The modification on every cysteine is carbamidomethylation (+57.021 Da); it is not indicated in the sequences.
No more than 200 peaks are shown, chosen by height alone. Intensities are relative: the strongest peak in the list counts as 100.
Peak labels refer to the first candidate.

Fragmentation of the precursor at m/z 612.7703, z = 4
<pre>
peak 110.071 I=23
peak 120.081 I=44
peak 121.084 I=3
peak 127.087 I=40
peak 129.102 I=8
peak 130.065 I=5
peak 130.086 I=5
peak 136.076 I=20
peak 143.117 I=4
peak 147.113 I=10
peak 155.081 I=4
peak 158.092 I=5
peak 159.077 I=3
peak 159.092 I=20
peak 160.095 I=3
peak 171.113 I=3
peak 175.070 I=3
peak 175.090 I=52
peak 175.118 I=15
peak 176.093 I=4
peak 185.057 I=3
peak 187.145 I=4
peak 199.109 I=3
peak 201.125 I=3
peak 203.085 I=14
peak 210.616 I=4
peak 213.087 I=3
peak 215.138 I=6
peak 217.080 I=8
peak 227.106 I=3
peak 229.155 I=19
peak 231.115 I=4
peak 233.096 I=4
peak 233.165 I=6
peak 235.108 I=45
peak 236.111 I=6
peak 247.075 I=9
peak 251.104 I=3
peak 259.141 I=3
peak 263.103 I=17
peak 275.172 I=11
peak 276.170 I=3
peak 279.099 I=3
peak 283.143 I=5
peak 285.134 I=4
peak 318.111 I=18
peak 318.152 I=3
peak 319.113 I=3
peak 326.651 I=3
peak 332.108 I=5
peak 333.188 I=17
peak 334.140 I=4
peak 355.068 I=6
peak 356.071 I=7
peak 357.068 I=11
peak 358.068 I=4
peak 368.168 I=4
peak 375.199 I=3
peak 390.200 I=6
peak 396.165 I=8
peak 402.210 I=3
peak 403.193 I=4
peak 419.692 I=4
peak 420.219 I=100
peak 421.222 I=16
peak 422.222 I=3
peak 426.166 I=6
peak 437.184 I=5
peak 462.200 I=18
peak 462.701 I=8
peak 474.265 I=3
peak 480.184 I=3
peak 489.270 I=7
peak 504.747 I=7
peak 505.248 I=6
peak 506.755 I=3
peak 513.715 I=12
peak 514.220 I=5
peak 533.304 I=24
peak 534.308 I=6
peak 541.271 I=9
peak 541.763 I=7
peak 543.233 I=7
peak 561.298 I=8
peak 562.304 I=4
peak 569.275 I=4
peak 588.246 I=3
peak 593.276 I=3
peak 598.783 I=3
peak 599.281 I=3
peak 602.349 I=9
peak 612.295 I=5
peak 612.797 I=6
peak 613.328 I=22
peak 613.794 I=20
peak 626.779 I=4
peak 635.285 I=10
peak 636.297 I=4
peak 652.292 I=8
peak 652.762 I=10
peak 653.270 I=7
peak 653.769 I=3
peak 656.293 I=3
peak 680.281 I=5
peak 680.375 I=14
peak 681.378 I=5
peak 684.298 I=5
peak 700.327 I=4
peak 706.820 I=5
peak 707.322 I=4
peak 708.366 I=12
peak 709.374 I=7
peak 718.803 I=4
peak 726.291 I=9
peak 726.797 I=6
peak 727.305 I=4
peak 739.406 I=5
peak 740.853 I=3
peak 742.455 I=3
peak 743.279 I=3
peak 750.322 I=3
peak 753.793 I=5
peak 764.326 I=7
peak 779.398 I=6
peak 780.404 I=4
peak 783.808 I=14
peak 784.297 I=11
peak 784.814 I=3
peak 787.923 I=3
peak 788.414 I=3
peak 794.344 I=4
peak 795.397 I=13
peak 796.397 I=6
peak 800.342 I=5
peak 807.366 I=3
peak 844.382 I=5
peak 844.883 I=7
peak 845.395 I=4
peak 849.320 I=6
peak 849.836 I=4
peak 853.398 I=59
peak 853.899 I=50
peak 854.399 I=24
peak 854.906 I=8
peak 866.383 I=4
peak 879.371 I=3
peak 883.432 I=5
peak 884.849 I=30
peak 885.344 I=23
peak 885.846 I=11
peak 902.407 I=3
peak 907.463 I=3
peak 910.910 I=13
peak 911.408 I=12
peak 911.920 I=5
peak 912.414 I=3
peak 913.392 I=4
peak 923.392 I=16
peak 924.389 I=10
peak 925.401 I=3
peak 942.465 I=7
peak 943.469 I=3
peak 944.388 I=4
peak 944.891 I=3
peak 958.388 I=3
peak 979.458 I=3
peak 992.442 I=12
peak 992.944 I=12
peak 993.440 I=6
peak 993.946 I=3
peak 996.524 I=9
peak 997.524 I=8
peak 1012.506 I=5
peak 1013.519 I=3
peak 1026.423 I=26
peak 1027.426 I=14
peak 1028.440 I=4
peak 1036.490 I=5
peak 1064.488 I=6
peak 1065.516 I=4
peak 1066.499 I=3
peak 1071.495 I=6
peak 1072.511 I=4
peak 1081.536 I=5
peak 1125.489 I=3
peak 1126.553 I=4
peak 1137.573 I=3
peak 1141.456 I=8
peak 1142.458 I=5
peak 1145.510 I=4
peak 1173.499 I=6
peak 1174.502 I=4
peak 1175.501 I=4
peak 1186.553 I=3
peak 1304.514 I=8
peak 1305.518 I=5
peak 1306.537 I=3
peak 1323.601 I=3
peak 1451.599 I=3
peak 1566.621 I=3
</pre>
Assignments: 175.118 = y1; 276.170 = y2; 333.188 = y3; 420.219 = y4; 210.616 = y4++; 533.304 = y5; 680.375 = y6; 795.397 = y7; 942.465 = y8; 1071.495 = y9; 1323.601 = y11; 853.398 = y14++; 569.275 = y14+++; 910.910 = y15++; 992.442 = y16++; 203.085 = b2; 318.111 = b3; 743.279 = b6; 753.793 = b12++; 884.849 = b14++; 958.388 = b15++; 158.092 = y1-NH3; 259.141 = y2-NH3; 402.210 = y4-H2O; 403.193 = y4-NH3; 844.382 = y14-H2O++; 844.883 = y14-NH3++; 902.407 = y15-NH3++; 680.281 = b11-H2O++; 175.090 = a2; 159.077 = int. GT; 201.125 = int. IS; 213.087 = int. DP; 235.108 = int. DF-CO; 247.075 = int. MD; 251.104 = int. YD-CO; 263.103 = int. DF; 279.099 = int. YD; 426.166 = int. DFY; 635.285 = int. PERHD; 764.326 = int. PERHDE; 110.071 = imm(H); 120.081 = imm(F); 136.076 = imm(Y); 121.084 = imm(F) isotope; 176.093 = a2 isotope; 236.111 = int. DF-CO isotope; 319.113 = b3 isotope; 421.222 = y4 isotope; 422.222 = y4 2nd isotope; 534.308 = y5 isotope; 681.378 = y6 isotope; 796.397 = y7 isotope; 853.899 = y14++ isotope; 854.399 = y14++ 2nd isotope; 854.906 = y14++ 3rd isotope; 885.344 = b14++ isotope; 885.846 = b14++ 2nd isotope; 911.408 = y15++ isotope; 943.469 = y8 isotope; 992.944 = y16++ isotope; 993.440 = y16++ 2nd isotope; 993.946 = y16++ 3rd isotope
Top candidate: AMDFYDPERHDEFDFISGTR
Match confidence: 0.99
Modified residues: none | Chemical formula: C108H150N28O36S | Precursor error: +1.3 ppm | Intensity explained: 50% | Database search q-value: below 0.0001 | Protein: 3'-phosphoadenosine 5'-phosphosulfate synthase 2 (PAPSS2, A0AAA9SQ55) | Neutral mass: 2447.052 Da
Probable co-eluting peptide: QTNLENLDQAFSVAER/3 at m/z 612.30, with 375.199 = y3; 474.265 = y4; 561.298 = y5; 700.327 = b6; 708.366 = y6; 779.398 = y7; 907.463 = y8

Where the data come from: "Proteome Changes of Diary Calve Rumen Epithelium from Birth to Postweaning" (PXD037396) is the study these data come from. The sample was obtained from Bos taurus. Recorded for this sample: strain: Holstein; material: rumen epithelium. The digest was prepared with trypsin. For these measurements the instrument was Q Exactive HF and fragmentation was done by HCD.